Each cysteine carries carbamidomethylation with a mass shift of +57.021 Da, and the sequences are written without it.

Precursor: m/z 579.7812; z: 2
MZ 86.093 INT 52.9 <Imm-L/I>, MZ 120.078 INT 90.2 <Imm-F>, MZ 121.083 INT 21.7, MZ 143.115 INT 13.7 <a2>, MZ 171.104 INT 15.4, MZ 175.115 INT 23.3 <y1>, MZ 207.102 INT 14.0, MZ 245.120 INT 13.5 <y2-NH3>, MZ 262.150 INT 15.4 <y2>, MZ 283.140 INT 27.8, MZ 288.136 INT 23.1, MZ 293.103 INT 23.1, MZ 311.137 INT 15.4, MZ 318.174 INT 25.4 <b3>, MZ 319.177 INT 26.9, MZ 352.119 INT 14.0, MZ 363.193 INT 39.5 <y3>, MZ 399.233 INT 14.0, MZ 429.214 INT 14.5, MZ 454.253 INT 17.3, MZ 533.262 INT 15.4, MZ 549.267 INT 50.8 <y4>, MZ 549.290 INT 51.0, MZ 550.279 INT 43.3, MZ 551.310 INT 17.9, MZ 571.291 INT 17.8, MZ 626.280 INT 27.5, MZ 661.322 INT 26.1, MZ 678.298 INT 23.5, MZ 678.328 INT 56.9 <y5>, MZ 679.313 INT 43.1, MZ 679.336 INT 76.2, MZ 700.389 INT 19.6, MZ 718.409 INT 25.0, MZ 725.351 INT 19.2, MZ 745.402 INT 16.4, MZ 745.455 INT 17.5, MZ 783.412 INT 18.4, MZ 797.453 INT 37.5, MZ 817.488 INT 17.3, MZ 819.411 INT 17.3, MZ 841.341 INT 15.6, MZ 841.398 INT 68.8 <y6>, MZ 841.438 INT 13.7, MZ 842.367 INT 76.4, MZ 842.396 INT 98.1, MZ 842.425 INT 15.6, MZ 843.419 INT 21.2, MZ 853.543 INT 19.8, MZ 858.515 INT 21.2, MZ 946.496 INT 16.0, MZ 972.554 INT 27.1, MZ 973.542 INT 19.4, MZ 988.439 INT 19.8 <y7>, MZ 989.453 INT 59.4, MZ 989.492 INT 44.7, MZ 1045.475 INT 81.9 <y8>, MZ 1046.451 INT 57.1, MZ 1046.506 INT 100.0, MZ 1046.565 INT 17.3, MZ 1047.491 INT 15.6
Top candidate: LGFYEWTSR - 0.99
Chemical formula: C55H75N13O15
Monoisotopic mass: 1157.5506 Da
Mass error: -2.3 ppm
Explained intensity: 28%
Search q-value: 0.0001
Neutral mass: 1157.548 Da
Residues whose order the peaks leave open: none

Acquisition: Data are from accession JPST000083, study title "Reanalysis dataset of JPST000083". Derived from Homo sapiens. The sample: strain: 414C2 induced pluripotent stem cell line; material: cells. Peptides were produced with trypsin as the protease. Data were collected on TripleTOF 5600.